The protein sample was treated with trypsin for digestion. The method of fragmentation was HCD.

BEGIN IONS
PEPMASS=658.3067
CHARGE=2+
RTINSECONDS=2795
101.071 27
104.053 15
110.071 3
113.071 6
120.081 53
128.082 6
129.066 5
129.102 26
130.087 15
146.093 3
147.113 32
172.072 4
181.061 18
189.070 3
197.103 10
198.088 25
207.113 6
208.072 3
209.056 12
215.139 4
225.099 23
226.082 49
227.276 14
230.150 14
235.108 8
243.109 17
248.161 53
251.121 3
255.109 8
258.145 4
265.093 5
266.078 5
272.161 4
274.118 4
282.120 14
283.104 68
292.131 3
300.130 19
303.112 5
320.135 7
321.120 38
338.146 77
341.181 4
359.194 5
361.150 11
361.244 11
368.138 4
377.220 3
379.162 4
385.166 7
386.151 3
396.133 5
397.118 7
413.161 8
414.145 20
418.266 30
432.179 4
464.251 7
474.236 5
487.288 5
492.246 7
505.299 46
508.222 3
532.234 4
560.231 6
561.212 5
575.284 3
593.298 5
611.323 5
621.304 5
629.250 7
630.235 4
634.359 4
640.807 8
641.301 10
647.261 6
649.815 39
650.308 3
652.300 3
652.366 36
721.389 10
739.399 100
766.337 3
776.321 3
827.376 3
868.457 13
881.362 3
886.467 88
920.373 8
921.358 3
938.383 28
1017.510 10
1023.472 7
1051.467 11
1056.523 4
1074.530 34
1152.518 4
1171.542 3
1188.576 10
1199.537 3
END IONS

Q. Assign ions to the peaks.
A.
mz,ion
101.071,immonium Q
104.053,immonium M
120.081,immonium F
129.102,y1-18
130.087,y1-17
147.113,y1
172.072,internal NG
198.088,a2
207.113,internal FS-28
208.072,b2-18
209.056,b2-17
215.139,internal LT
226.082,b2
230.150,y2-18
235.108,internal FS
248.161,y2
255.109,a3
258.145,internal SGL
265.093,b3-18
266.078,b3-17
272.161,internal GLT
274.118,internal FSG-18
283.104,b3
292.131,internal FSG
359.194,internal SGLT
361.244,y3
379.162,internal SFSG
418.266,y4
487.288,y5-18
505.299,y5
634.359,y6-18
652.366,y6
721.389,y7-18
739.399,y7
868.457,y8-18
886.467,y8

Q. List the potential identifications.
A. (-17.03)-QNGM(+15.99)FSFSGLTK
Conf.: very strong, 99%

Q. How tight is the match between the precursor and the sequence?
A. Calc. m/z 658.3030, error +5.6 ppm.

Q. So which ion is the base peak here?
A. m/z 739.399 = y7; the last 7 residues (SFSGLTK), charge 1+.